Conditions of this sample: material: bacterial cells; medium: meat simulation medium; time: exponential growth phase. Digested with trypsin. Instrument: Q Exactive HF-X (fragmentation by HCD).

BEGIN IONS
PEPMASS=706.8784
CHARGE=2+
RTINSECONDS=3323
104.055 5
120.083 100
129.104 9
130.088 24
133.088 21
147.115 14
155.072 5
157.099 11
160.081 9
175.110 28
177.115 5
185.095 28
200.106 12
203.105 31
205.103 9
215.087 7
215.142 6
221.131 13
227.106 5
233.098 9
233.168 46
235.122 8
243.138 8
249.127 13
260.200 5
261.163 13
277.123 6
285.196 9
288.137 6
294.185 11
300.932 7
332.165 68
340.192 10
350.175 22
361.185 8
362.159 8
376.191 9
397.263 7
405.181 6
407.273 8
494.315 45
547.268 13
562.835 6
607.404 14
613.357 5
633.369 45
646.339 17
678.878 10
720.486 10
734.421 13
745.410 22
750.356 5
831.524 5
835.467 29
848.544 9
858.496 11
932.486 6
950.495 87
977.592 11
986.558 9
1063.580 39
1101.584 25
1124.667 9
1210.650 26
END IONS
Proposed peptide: TTFIDTTPELFK
Confidence in the match: 0.99
Calculated mass: 1411.7235 Da
Precursor mass error: +13.3 ppm
Intensity explained: 65%
Bonds covered: 9 of 11
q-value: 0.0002
Neutral mass: 1411.742 Da
Order not fixed by the main ion series: P8-E9
Annotation: imm(F) at 120.08, y1-H2O at 129.10, y1-NH3 at 130.09, y1 at 147.12, a2 at 175.11, b2-H2O at 185.10, b2 at 203.11, int(EL-CO) at 215.14, int(TF-CO) at 221.13, int(PE) at 227.11, int(FI-CO) at 233.17, int(EL) at 243.14, int(TF) at 249.13, int(FI) at 261.16, y2 at 294.19, b3-H2O at 332.17, int(PEL) at 340.19, b3 at 350.18, int(FID) at 376.19, y3 at 407.27, y5 at 633.37, y6 at 734.42, y7 at 835.47, y8-H2O at 932.49, y8 at 950.50, y9 at 1063.58, y10 at 1210.65
Apparently also in the isolation window: AGAIDQLVVWGER [z=2] - b3 at 200.11, y3 at 361.19, y4 at 547.27, y5 at 646.34, y6 at 745.41, y7 at 858.50, y8 at 986.56, y9 at 1101.58